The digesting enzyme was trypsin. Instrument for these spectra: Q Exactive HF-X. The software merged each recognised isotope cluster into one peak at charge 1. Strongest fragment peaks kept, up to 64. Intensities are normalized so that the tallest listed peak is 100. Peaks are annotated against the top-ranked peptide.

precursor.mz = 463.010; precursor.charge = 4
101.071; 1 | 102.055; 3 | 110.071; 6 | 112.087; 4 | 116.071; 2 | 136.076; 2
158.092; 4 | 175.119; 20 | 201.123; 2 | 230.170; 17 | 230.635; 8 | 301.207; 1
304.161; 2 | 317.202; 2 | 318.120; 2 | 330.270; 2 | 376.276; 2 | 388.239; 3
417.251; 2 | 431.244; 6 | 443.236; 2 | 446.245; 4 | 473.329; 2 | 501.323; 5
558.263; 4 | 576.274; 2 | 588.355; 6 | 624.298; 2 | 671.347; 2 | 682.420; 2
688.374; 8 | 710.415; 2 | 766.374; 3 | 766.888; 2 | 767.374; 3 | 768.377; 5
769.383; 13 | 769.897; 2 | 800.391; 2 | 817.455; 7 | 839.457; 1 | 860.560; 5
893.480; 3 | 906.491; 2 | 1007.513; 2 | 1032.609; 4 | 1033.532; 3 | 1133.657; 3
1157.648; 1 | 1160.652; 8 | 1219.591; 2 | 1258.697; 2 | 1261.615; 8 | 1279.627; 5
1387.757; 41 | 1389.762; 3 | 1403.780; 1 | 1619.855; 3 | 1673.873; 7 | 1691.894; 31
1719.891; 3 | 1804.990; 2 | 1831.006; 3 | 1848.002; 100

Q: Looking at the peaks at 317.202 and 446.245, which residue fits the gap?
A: The two peaks differ by 129.043; this matches glutamate (E), residue mass 129.043.

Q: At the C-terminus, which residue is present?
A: It is arginine (R).

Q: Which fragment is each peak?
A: y1 +R at 175.12, y2 +E at 304.16, y3^2 +R at 230.64, y5 +ID at 688.37, y9 at 1403.78, b1 +(tmt)-S at 317.20, b2 +E at 446.25, b5 +QTK(tmt) at 1032.61, b8 +EID at 1389.76, y1-NH3 at 158.09, y3-NH3 at 443.24, y4-NH3 at 558.26, y5-NH3 at 671.35, y6-NH3 at 800.39, y7-NH3 at 1157.65, y8-NH3 at 1258.70, Q immonium at 101.07, E immonium at 102.06, R-NH3 immonium at 112.09, intact tag at 230.17

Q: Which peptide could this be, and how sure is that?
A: (tmt)-SEQTK(tmt)EIDRER, 0.99